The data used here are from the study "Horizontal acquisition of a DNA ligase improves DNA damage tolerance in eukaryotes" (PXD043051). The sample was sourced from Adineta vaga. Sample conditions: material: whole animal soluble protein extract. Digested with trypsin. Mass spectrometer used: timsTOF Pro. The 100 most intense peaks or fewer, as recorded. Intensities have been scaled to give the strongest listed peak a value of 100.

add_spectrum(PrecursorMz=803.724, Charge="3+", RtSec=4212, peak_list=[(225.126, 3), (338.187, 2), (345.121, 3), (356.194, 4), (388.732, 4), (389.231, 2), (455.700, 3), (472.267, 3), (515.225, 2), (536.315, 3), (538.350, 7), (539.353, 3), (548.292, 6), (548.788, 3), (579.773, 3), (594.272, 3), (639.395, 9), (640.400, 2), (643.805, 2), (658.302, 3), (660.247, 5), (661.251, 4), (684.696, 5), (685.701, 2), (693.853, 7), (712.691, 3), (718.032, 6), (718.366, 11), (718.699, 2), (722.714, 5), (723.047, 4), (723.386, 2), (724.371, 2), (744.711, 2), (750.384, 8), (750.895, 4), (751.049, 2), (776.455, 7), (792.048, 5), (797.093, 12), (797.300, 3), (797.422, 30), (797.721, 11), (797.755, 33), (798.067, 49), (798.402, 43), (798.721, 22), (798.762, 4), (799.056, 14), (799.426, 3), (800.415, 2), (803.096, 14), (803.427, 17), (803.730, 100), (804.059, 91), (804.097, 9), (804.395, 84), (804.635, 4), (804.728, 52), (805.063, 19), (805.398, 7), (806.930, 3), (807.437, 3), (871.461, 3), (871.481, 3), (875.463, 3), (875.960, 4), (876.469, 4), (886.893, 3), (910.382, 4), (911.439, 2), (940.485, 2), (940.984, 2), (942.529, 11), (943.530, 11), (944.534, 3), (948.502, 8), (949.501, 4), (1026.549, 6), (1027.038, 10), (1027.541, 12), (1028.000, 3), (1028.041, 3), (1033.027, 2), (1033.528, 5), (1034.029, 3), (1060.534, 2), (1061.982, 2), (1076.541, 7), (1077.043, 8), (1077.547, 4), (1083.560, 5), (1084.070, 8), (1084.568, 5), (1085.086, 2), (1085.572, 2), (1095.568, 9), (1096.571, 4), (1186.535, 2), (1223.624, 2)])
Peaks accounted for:
* 538.350 = y4
* 639.395 = y5
* 776.455 = y6
* 388.732 = y6 2+
* 948.502 = y8
* 1095.568 = y9
* 548.292 = y9 2+
* 1223.624 = y10
* 693.853 = y11 2+
* 750.384 = y12 2+
* 806.930 = y13 2+
* 875.463 = y14 2+
* 1033.027 = y16 2+
* 1076.541 = y17 2+
* 718.032 = y17 3+
* 345.121 = b3
* 660.247 = b5
* 797.300 = b6
* 910.382 = b7
* 455.700 = b7 2+
* 1186.535 = b9
* 797.721 = precursor-H2O 3+
* 803.730 = precursor 3+
* 389.231 = y6 2+ 13C
* 539.353 = y4 13C
* 548.788 = y9 2+ 13C
* 640.400 = y5 13C
* 661.251 = b5 13C
* 718.366 = y17 3+ 13C
* 718.699 = y17 3+ 13C2
* 804.059 = precursor 3+ 13C
* 804.395 = precursor 3+ 13C2
* 804.728 = precursor 3+ 13C3
* 807.437 = y13 2+ 13C
* 875.960 = y14 2+ 13C
* 876.469 = y14 2+ 13C2
* 949.501 = y8 13C
* 1033.528 = y16 2+ 13C
* 1034.029 = y16 2+ 13C2
* 1077.043 = y17 2+ 13C
* 1077.547 = y17 2+ 13C2
* 1096.571 = y9 13C
Peptide candidates:
#1 C[+57.0215]PSWEHIIYQFGDHTHLIR 99%
Modifications: carbamidomethylation on C1
Elemental formula: C110H157N31O29S
Calculated monoisotopic mass: 2408.1484 Da
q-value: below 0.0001
Observed mass: 2408.150 Da
Residues whose order the peaks leave open: C1-P2, W4-E5, G12-D13, H16-R19